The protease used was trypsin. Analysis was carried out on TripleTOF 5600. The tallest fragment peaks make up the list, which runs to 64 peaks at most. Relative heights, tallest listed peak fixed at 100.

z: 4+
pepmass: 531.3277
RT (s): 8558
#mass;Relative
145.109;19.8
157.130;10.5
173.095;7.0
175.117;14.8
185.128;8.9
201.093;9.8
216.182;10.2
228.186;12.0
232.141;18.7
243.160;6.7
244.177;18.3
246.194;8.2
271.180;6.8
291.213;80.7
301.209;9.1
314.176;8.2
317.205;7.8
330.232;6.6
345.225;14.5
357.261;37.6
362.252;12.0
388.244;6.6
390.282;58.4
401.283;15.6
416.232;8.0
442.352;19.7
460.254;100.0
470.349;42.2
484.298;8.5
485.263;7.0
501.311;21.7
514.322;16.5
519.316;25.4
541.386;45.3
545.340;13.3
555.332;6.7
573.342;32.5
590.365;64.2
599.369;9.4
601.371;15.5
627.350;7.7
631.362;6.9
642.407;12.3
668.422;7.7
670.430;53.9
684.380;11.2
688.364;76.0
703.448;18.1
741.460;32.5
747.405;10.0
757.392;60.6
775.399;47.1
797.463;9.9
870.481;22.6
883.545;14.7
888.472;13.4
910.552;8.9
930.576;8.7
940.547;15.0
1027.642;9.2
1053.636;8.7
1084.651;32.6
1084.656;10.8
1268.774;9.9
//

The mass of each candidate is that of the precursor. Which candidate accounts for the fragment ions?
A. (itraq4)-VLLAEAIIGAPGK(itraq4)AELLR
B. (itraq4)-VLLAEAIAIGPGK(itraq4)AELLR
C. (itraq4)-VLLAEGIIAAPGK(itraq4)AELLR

B
How many b and y ions match? 14 for A, 16 for B and 12 for C.

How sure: high, 99%
Labelled peaks:
- 175.12: y1
- 401.28: y3
- 601.37: y5
- 930.58: y7
- 1027.64: y8
- 514.32: y8(2+)
- 1084.66: y9
- 599.37: y10(2+)
- 1268.77: y11
- 883.55: y16(2+)
- 244.18: b1
- 357.26: b2
- 470.35: b3
- 541.39: b4
- 670.43: b5
- 741.46: b6
- 271.18: y2-17
- 590.37: y10-18(2+)
- 216.18: a1
- 442.35: a3
- 484.30: int GPGK(itraq4)
- 145.11: intact tag